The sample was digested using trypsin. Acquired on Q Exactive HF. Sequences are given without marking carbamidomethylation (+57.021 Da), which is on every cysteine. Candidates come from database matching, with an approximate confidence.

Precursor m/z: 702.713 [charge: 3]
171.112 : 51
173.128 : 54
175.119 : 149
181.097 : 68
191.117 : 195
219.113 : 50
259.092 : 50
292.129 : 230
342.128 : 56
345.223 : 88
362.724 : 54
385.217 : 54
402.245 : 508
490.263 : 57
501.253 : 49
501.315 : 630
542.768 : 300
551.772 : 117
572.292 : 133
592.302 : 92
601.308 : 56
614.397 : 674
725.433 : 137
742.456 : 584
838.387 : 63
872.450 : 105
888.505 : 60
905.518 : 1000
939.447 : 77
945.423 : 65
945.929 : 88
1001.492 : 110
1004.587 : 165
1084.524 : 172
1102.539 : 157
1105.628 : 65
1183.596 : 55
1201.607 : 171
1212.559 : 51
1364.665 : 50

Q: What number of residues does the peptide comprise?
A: The peptide has 19 residues.

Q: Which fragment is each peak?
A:
a(2)	171.112
y(1)	175.119
b(2)-H2O	181.097
int. EE	259.092
int. YQ	292.129
y(3)	345.223
y(4)-NH3	385.217
y(4)	402.245
b(4)	490.263
b(9)^2	501.253
y(5)	501.315
b(10)-H2O^2	542.768
b(10)^2	551.772
b(11)-H2O^2	592.302
b(11)^2	601.308
y(6)	614.397
y(7)-NH3	725.433
y(7)	742.456
b(8)	872.450
y(8)	905.518
b(9)	1001.492
y(9)	1004.587
b(10)-H2O	1084.524
b(10)	1102.539
y(10)	1105.628
b(11)-H2O	1183.596
b(11)	1201.607
b(12)	1364.665

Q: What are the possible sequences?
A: TPYKGPVEETVYQLVGGIR (high, 99%)

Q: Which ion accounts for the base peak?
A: The ion y(8) gives the peak at m/z 905.518; it corresponds to the last 8 residues (YQLVGGIR), charge 1+.